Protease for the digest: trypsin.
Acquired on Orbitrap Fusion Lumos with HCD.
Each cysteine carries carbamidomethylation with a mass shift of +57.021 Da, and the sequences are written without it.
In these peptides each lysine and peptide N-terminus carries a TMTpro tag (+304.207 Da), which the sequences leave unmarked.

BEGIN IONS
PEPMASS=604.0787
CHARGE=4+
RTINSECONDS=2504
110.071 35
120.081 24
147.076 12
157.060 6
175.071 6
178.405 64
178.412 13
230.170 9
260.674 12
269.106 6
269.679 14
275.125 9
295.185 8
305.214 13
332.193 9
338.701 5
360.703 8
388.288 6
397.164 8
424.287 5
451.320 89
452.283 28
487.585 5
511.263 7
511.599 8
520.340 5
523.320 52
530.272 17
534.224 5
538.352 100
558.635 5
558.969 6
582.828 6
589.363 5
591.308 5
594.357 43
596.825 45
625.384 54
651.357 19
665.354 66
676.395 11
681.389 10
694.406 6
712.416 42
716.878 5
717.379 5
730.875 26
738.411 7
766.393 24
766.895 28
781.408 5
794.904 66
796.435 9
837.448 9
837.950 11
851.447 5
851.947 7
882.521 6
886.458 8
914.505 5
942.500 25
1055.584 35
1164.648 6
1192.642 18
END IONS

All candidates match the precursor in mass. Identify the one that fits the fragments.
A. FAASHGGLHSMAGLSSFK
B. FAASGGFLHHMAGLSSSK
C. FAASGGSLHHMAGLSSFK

Answer: B

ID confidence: 0.99
Explained peaks: {"immonium H": 110.071, "immonium F": 120.081, "SS-CO internal": 147.076, "SS-H2O internal": 157.060, "SS internal": 175.071, "y2-H2O^2+": 260.674, "HM internal": 269.106, "y2^2+": 269.679, "HH internal": 275.125, "cleaved tag": 305.214, "HMAG internal": 397.164, "a1": 424.287, "y1": 451.320, "b1": 452.283, "b11^3+": 487.585, "b12^3+": 511.263, "b12^3+ isotope": 511.599, "y2-H2O": 520.340, "b2": 523.320, "b13^3+": 530.272, "y2": 538.352, "b3": 594.357, "b9^2+": 596.825, "y3": 625.384, "b10^2+": 665.354, "b4": 681.389, "y4-H2O": 694.406, "y4": 712.416, "b11^2+": 730.875, "b5": 738.411, "b12^2+": 766.393, "b12^2+ isotope": 766.895, "b13^2+": 794.904, "b14^2+": 851.447, "b14^2+ isotope": 851.947, "y6": 882.521, "a7": 914.505, "b7": 942.500, "b8": 1055.584, "a9": 1164.648, "b9": 1192.642}